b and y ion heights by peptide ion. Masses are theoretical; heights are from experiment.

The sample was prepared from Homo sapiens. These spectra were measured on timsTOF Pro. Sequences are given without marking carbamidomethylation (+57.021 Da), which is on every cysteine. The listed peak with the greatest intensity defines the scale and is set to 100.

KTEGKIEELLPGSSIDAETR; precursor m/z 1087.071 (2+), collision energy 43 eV
[476.25, 23] "y4"
[544.31, 60] "b5"
[878.42, 64] "y8"
[915.48, 51] "b8"
[1028.56, 100] "b9"
[1141.65, 48] "b10"
[1387.71, 11] "y13"

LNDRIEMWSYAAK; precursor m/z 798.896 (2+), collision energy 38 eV
[218.15, 96] "y2"
[289.19, 52] "y3"
[452.25, 27] "y4"
[539.28, 100] "y5"
[725.36, 55] "y6"
[741.39, 15] "b6"
[856.40, 31] "y7"
[985.44, 25] "y8"
[1058.51, 81] "b8"
[1098.53, 48] "y9"
[1145.54, 41] "b9"
[1308.60, 50] "b10"
[1379.64, 22] "b11"
[1450.68, 64] "b12"

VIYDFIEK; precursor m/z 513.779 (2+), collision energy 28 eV
[276.16, 49] "y2"
[536.31, 21] "y4"
[651.33, 8] "y5"
[814.40, 100] "y6"
[927.48, 30] "y7"

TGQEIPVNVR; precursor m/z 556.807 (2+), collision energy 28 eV
[274.19, 20] "y2"
[287.14, 26] "b3"
[388.23, 11] "y3"
[416.18, 27] "b4"
[487.30, 4] "y4"
[529.26, 4] "b5"
[584.35, 100] "y5"
[697.44, 18] "y6"
[826.48, 18] "y7"
[954.54, 6] "y8"

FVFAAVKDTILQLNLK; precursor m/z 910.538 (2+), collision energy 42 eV
[247.14, 57] "b2"
[260.20, 59] "y2"
[374.24, 40] "y3"
[394.21, 91] "b3"
[465.25, 26] "b4"
[487.32, 61] "y4"
[536.29, 93] "b5"
[615.38, 30] "y5"
[635.36, 36] "b6"
[728.47, 19] "y6"
[841.55, 16] "y7"
[878.48, 13] "b8"
[979.52, 100] "b9"
[1057.63, 31] "y9"
[1092.61, 13] "b10"
[1185.72, 56] "y10"
[1205.69, 50] "b11"
[1284.79, 13] "y11"
[1333.75, 29] "b12"
[1355.83, 41] "y12"
[1426.86, 44] "y13"
[1573.93, 30] "y14"

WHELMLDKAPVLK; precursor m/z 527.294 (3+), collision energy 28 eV
[324.15, 55] "b2"
[453.19, 67] "b3"
[456.32, 83] "y4"
[527.26, 33] "b8++"
[527.36, 86] "y5"
[628.87, 55] "y11++"
[697.31, 33] "b5"
[697.40, 66] "y12++"
[770.48, 42] "y7"
[810.40, 100] "b6"
[925.42, 14] "b7"
[1014.60, 62] "y9"

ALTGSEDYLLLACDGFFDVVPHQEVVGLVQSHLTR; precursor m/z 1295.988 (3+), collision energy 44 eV
[559.27, 100] "b6"
[850.47, 98] "y15++"
[949.53, 82] "y17++"
[1063.53, 40] "b10"
[1247.65, 35] "b12"
[1320.16, 40] "y23++"
[1355.67, 38] "y24++"
[1523.75, 36] "b28++"
[1579.73, 42] "b15"

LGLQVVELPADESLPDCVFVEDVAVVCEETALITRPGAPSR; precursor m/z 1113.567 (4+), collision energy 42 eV
[412.26, 100] "b4"
[610.39, 48] "b6"
[739.43, 11] "b7"
[740.42, 38] "y7"
[829.42, 70] "y15++"
[878.95, 52] "y16++"
[928.49, 53] "y17++"
[964.01, 42] "y18++"
[1135.58, 10] "y21++"
[1258.64, 51] "y23++"
[1351.71, 11] "b13"
[1445.71, 62] "y26++"
[1464.79, 25] "b14"
[1494.23, 47] "y27++"

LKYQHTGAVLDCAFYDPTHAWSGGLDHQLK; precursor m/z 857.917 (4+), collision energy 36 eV
[405.73, 28] "y7++"
[414.72, 29] "b7++"
[477.75, 15] "y9++"
[499.77, 59] "b9++"
[525.31, 25] "y4"
[613.83, 58] "b11++"
[640.34, 15] "y5"
[670.37, 31] "b5"
[693.85, 31] "b12++"
[725.37, 15] "y13++"
[729.36, 19] "b13++"
[773.89, 12] "y14++"
[831.41, 6] "y15++"
[867.47, 7] "y8"
[912.94, 100] "y16++"
[941.94, 29] "b16++"
[954.50, 6] "y9"
[986.47, 6] "y17++"
[998.54, 61] "b9"
[1021.99, 60] "y18++"
[1140.58, 36] "y10"
[1159.52, 35] "y20++"
[1211.62, 6] "y11"
[1226.65, 7] "b11"
[1301.11, 28] "y23++"

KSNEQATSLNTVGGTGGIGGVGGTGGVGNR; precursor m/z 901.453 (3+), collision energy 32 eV
[289.16, 23] "y2"
[346.18, 11] "y3"
[387.70, 36] "y9++"
[445.25, 15] "y4"
[459.22, 7] "b4"
[465.74, 43] "y11++"
[494.25, 36] "y12++"
[502.27, 45] "y5"
[537.26, 37] "b10++"
[550.79, 100] "y13++"
[559.29, 74] "y6"
[579.30, 26] "y14++"
[587.28, 37] "b5"
[587.79, 70] "b11++"
[607.82, 11] "y15++"
[658.34, 50] "y16++"
[660.34, 22] "y7"
[686.85, 46] "y17++"
[715.36, 35] "y18++"
[717.36, 54] "y8"
[744.87, 45] "b15++"
[764.89, 56] "y19++"
[774.39, 36] "y9"
[801.89, 49] "b17++"
[815.42, 20] "y20++"
[846.40, 17] "b8"
[858.43, 41] "b18++"
[872.44, 50] "y21++"
[873.45, 35] "y10"
[886.94, 59] "b19++"
[915.45, 31] "b20++"
[930.48, 41] "y11"
[959.48, 17] "b9"
[964.99, 45] "b21++"
[972.50, 34] "y23++"
[987.50, 42] "y12"
[993.50, 45] "b22++"
[1058.54, 36] "y25++"
[1073.52, 15] "b10"
[1100.58, 7] "y13"
[1101.04, 97] "b25++"
[1129.55, 17] "b26++"
[1157.60, 15] "y14"
[1174.57, 26] "b11"
[1179.09, 45] "b27++"
[1214.62, 24] "y15"
[1264.62, 17] "b29++"
[1273.64, 50] "b12"
[1315.67, 35] "y16"
[1387.68, 17] "b14"
[1429.71, 21] "y18"
[1528.78, 46] "y19"

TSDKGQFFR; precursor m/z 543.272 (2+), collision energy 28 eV
[304.11, 6] "b3"
[322.19, 30] "y2"
[432.21, 30] "b4"
[469.26, 51] "y3"
[489.23, 29] "b5"
[597.31, 40] "y4"
[654.34, 100] "y5"
[764.36, 14] "b7"
[782.43, 33] "y6"
[897.46, 27] "y7"
[984.49, 37] "y8"

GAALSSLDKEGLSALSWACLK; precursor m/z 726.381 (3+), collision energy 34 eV
[200.10, 100] "b3"
[313.19, 55] "b4"
[400.22, 44] "b5"
[420.23, 33] "y3"
[491.26, 73] "y4"
[515.26, 53] "b11++"
[615.32, 58] "b13++"
[677.34, 35] "y5"
[707.38, 45] "b15++"
[764.38, 75] "y6"
[789.40, 94] "y14++"
[845.95, 53] "y15++"
[877.46, 11] "y7"
[879.46, 51] "b18++"
[889.46, 57] "y16++"
[932.98, 26] "y17++"
[948.50, 35] "y8"
[1029.52, 32] "b11"
[1035.53, 58] "y9"
[1142.61, 10] "b12"
[1148.61, 13] "y10"
[1229.64, 10] "b13"
[1300.67, 53] "b14"
[1334.68, 24] "y12"
[1500.79, 54] "b16"

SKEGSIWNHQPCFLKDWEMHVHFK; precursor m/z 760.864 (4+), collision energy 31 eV
[294.18, 39] "y2"
[345.18, 39] "b3"
[402.20, 58] "b4"
[431.24, 55] "y3"
[489.23, 10] "b5"
[520.25, 100] "b9++"
[530.31, 32] "y4"
[557.27, 62] "y8++"
[584.28, 96] "b10++"
[602.31, 18] "b6"
[667.37, 32] "y5"
[735.37, 82] "y11++"
[798.41, 11] "y6"
[927.45, 41] "y7"
[937.45, 59] "y14++"
[964.46, 50] "b16++"
[1070.01, 51] "y16++"
[1113.53, 9] "y8"
[1167.55, 8] "b10"
[1228.56, 21] "y9"
[1469.74, 38] "y11"